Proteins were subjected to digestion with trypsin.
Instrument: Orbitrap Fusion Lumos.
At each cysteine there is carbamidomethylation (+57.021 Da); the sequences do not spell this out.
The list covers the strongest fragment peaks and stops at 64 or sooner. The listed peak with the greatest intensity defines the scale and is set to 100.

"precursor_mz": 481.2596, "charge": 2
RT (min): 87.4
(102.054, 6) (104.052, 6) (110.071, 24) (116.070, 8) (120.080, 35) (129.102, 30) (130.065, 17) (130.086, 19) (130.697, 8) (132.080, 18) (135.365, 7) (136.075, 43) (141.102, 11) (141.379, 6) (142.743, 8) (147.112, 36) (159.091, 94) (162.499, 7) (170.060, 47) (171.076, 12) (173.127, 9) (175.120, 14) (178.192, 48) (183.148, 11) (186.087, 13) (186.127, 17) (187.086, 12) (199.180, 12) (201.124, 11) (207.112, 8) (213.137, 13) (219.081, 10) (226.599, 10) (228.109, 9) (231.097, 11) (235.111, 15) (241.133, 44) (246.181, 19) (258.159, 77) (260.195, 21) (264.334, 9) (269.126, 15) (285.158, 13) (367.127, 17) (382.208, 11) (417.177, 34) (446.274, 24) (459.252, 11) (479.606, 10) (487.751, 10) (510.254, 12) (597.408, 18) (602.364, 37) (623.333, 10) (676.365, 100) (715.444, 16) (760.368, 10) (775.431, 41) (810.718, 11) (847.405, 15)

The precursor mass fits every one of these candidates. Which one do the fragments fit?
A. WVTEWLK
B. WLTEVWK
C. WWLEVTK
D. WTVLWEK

The peptide is WVTEWLK (A).

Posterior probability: 99%
Assigned peaks: 147.112 is y1, 260.195 is y2, 446.274 is y3, 676.365 is y5, 775.431 is y6, 129.102 is y1-18, 130.086 is y1-17, 258.159 is a2, 417.177 is internal TEW, 102.054 is imm. E, 159.091 is imm. W